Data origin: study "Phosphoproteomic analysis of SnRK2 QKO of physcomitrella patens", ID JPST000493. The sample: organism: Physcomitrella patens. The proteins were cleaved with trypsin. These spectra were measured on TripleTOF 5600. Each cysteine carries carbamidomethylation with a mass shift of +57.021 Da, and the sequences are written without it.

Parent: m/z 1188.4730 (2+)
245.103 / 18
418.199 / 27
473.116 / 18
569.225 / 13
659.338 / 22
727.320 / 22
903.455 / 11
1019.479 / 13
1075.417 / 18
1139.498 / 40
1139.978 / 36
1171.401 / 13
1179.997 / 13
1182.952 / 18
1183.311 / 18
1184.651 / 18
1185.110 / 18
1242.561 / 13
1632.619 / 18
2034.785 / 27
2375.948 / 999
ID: INNPM[Oxidation]SAFQDS[Phospho]GDEDQINER (75%)
Explained peaks:
2375.948,precursor
1139.498,precursor-H3PO4++
418.199,y3
2034.785,y17
659.338,y5
727.320,b7-NH3
1632.619,y13
1019.479,b9